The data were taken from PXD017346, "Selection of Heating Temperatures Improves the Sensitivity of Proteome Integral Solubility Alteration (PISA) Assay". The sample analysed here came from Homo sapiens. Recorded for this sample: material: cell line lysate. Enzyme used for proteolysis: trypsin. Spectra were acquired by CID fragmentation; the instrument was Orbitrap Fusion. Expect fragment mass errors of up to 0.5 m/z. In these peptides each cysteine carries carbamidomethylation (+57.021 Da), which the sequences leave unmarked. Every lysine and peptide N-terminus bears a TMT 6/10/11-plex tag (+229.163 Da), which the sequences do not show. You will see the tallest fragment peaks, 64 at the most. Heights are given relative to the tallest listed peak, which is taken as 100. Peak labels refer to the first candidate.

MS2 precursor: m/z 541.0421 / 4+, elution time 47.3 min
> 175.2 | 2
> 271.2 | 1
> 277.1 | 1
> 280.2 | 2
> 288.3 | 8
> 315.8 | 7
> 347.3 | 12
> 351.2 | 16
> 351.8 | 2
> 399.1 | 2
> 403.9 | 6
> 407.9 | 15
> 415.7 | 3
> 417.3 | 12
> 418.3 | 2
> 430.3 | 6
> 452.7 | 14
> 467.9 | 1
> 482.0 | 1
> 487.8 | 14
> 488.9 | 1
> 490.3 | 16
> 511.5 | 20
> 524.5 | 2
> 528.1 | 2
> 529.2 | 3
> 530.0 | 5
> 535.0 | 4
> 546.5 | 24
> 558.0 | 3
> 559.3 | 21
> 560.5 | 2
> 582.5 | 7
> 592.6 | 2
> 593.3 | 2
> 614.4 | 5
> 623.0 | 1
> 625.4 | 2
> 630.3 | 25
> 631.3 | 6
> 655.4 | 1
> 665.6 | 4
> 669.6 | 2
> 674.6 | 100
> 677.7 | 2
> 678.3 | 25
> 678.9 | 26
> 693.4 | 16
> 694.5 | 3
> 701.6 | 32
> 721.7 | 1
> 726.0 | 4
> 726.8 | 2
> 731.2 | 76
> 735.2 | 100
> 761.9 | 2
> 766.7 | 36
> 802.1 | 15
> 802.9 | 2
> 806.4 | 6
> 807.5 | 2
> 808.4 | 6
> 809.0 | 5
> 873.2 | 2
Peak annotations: 288.3 y2 +LR, 417.3 y3 +E, 693.4 y5 +FE, 347.3 y5(2+), 806.4 y6 +L, 403.9 y6(2+), 524.5 y8(2+) +LQ, 674.6 y10(2+) +YH, 731.2 y11(2+) +I, 487.8 y11(3+), 766.7 y12(2+) +A, 511.5 y12(3+), 802.1 y13(2+) +A, 430.3 b2 +EA, 559.3 b3 +E, 630.3 b4 +A, 701.6 b5 +A, 351.2 b5(2+), 407.9 b6(2+) +I, 558.0 b8(2+) +YH, 614.4 b9(2+) +L, 678.3 b10(2+) +Q, 735.2 b11(2+) +L, 808.4 b12(2+) +F, 873.2 b13(2+) +E, 418.3 y3+i, 560.5 b3+i, 631.3 b4+i, 694.5 y5+i, 807.5 y6+i
Rank 1: EAEAAIYHLQLFEELR
Confidence in the match: 99%
PTMs: only the fixed ones
Monoisotopic mass: 2160.1418 Da
Precursor error: -1.2 ppm
Cleavages seen: 12 of 15
Protein's organism: Homo sapiens
Neutral mass: 2160.139 Da